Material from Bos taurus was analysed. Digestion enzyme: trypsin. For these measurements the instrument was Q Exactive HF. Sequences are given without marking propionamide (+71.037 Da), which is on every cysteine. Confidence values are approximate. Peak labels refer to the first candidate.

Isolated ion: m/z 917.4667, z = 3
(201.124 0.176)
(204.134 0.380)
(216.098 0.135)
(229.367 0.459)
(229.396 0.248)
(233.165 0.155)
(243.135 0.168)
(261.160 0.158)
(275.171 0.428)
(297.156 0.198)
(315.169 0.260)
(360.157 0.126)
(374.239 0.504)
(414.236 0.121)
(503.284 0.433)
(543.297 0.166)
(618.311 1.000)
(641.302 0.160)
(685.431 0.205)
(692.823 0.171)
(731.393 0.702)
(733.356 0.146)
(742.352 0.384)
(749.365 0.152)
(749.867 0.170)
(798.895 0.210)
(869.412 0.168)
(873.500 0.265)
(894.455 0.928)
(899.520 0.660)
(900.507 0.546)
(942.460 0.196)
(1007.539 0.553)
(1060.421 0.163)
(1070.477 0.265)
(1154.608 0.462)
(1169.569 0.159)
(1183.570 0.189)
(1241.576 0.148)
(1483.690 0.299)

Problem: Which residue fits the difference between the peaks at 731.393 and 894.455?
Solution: Gap: 163.062 | Match: tyrosine (Y) | Residue mass: 163.063

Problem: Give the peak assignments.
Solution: [(204.13, "y2 +GK"), (275.17, "y3 +A"), (374.24, "y4 +V"), (503.28, "y5 +E"), (618.31, "y6 +N[+0.9840]"), (731.39, "y7 +L"), (894.46, "y8 +Y"), (1007.54, "y9 +L"), (1154.61, "y10 +F"), (201.12, "b2 +VT"), (315.17, "b3 +N"), (414.24, "b4 +V"), (1241.58, "b13"), (1483.69, "b15 +LE"), (742.35, "b15^2"), (798.90, "b16^2 +L"), (297.16, "b3-H2O"), (733.36, "b15-H2O^2"), (216.10, "internal TN"), (233.17, "internal LF-CO"), (243.14, "internal LE"), (261.16, "internal LF")]

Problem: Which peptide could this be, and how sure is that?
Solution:
* VTNVGDGTTHSTALELFLYLN[+0.9840]EVAGK: secure

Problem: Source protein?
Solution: Argininosuccinate synthase (ASS1, P14568), residues 235 to 260.

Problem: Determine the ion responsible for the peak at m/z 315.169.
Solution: Ion b3 is the peak at m/z 315.169: the first 3 residues (VTN), charge 1+.